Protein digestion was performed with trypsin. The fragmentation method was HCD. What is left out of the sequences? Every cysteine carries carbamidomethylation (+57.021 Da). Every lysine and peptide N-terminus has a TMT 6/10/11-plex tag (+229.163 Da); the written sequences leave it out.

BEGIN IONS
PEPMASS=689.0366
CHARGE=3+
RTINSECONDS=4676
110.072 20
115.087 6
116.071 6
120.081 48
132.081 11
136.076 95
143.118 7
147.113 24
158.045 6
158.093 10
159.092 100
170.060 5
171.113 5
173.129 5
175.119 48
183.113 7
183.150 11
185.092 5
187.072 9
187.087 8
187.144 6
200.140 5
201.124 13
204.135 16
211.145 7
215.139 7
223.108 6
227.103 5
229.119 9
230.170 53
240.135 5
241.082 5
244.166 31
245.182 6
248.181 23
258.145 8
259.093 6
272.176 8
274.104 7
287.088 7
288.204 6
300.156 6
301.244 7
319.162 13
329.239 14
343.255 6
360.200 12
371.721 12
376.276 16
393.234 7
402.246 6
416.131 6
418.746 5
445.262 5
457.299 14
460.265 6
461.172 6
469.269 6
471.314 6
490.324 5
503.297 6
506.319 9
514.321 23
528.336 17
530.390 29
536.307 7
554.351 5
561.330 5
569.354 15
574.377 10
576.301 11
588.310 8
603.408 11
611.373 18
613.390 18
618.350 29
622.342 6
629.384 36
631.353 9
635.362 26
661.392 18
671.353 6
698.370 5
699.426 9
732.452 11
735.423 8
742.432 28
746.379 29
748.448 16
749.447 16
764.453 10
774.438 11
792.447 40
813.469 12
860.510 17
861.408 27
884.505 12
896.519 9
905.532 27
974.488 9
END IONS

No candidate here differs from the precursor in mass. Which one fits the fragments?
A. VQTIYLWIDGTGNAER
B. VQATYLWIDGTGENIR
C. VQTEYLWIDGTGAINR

Choose B, VQATYLWIDGTGENIR. How many b and y ions match? 3 for A, 13 for B and 5 for C.

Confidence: firm, 99%
Marked peaks:
imm Y	136.08
y1-17	158.09
imm W	159.09
y1	175.12
cleaved tag	230.17
DGT internal	274.10
y2	288.20
a1	301.24
b1	329.24
y3	402.25
b2	457.30
b3	528.34
y5	588.31
b4-18	611.37
b4	629.38
y6-18	671.35
y7	746.38
a5	764.45
b5-18	774.44
b5	792.45
y8	861.41
b6	905.53
y9	974.49